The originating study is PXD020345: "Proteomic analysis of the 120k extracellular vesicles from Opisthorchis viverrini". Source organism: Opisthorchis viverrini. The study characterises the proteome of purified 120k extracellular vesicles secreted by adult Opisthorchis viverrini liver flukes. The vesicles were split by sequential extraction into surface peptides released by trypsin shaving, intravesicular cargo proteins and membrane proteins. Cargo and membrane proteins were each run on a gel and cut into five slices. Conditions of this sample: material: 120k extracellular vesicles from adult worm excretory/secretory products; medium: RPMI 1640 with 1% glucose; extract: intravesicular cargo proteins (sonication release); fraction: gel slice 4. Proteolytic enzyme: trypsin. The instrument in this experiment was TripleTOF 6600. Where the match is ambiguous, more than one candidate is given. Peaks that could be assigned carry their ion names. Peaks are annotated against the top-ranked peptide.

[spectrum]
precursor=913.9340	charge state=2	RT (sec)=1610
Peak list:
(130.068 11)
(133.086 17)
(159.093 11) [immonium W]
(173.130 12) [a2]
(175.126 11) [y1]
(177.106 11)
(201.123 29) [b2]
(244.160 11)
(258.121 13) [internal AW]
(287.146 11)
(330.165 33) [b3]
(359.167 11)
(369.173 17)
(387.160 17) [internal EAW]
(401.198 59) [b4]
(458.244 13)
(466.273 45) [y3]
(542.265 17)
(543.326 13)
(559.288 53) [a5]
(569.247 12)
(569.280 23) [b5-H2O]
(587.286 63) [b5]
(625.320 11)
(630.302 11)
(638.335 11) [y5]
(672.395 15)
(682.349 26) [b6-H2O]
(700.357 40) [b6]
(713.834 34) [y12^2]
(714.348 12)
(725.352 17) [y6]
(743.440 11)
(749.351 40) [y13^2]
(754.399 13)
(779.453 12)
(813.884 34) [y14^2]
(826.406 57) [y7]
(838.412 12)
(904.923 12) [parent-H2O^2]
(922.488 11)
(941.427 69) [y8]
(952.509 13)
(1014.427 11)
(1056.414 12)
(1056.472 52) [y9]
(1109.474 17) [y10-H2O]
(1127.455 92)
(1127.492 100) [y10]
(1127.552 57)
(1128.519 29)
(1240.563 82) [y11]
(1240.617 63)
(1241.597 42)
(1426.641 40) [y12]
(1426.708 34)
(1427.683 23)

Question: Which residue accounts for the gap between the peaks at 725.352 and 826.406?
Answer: For a gap of 101.054, the match is threonine (T), with residue mass 101.048.

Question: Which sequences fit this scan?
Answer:
  SLEAWIADDTSGDYKR	almost certain, 99%

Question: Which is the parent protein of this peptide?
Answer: Annexin (T265_00819, A0A075A4W1), residues 299 to 314.

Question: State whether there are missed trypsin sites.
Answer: 1, after K15.

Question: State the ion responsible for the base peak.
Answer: m/z 1127.492 is identified as y10, representing the last 10 residues (ADDTSGDYKR), charge 1+.

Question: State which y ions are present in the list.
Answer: y1, y3, y5, y6, y7, y8, y9, y10, y11, y12, y13 and y14.